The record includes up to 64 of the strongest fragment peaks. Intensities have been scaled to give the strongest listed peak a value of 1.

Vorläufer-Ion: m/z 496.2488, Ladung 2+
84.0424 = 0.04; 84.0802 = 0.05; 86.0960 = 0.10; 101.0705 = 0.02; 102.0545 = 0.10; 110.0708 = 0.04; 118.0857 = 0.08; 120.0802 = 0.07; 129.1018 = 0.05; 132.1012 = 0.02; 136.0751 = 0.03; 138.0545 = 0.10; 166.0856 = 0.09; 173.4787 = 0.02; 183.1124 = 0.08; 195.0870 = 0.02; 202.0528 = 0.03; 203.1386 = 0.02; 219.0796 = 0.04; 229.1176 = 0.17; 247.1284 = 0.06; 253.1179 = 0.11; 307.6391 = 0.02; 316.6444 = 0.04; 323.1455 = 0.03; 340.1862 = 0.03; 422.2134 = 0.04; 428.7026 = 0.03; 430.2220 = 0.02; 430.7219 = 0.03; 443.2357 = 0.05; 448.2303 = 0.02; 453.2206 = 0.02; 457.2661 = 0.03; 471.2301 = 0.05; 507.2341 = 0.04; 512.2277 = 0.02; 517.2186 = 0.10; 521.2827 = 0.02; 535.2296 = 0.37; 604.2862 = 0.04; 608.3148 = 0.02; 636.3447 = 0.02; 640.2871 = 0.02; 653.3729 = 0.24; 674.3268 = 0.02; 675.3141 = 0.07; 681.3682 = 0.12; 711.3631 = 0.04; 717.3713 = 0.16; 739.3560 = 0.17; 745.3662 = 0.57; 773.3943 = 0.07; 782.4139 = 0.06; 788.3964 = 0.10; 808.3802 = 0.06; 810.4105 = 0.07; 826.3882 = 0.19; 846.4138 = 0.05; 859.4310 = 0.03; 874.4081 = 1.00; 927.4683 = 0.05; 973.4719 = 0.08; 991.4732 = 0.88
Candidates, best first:
1. RM[+15.9949]GSSPLEV: 99%
PTMs: oxidation on M2 | Cleavages seen: 4 of 8 | From protein: Phosphatidylinositol-3,5-bisphosphate 3-phosphatase MTMR14 (MTMR14, Q8NCE2) | Precursor neutral mass: 990.483 Da | Order not shown by the fragments: R1-S5
Ion assignments:
b8	874.4081
b7	745.3662
b5	535.2296
y2-H2O	229.1176
a7	717.3713
b7-CH4SO	681.3682
b5-H2O	517.2186
imm. L/I	86.0960
imm. E	102.0545
y1	118.0857
b8-CH4SO	810.4105
y2	247.1284
b5-CH4SO	471.2301
a8	846.4138
b6(2+)	316.6444
a5	507.2341
y4	457.2661
PLE internal	340.1862
b8-H2O(2+)	428.7026
b6-H2O(2+)	307.6391

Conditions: The sample under study is from Homo sapiens. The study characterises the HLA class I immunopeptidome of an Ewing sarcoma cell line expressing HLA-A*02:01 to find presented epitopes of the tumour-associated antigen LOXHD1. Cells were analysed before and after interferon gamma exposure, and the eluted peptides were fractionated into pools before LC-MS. The experiment did not involve protease digestion of the sample. The data come from Orbitrap Fusion.